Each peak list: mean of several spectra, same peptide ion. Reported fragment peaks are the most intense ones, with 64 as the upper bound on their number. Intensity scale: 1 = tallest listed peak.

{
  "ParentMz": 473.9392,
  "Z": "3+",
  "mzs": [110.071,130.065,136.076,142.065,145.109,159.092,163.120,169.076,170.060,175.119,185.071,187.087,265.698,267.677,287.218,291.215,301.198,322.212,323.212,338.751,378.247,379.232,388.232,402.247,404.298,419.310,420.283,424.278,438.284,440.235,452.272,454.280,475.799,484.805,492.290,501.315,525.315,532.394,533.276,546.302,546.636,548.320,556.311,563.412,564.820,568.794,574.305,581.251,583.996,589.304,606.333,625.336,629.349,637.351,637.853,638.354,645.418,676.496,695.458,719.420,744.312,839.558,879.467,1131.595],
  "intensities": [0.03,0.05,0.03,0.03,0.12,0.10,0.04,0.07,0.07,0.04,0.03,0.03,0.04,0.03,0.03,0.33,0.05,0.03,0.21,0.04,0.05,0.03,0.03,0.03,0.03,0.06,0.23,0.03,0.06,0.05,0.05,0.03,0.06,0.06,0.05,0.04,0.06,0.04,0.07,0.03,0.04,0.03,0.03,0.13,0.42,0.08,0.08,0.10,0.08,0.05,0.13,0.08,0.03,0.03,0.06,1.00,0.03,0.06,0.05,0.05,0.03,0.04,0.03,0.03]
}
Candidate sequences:
1. [+144.1021]-FC[+57.0215]EYLK[+144.1021]K[+144.1021] - 99%
PTMs: an iTRAQ 4-plex tag on the N-terminus, carbamidomethylation on C2, an iTRAQ 4-plex tag on K6 and an iTRAQ 4-plex tag on K7
Elemental formula: C58[13C]9H106N13[15N]3O15S
Share of listed intensity explained: 32%
Order taken from the database: none
Peak labels:
* 136.076 = Imm-Y
* 145.109 = cleaved tag
* 291.215 = y1+
* 338.751 = y3++
* 420.283 = y4++
* 475.799 = y5-H2O++
* 484.805 = y5++
* 563.412 = y2+
* 564.820 = y6++
* 581.251 = b3+
* 676.496 = y3+
* 744.312 = b4+
* 839.558 = y4+

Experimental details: Material from Plasmodium falciparum was analysed. Frag. method: HCD.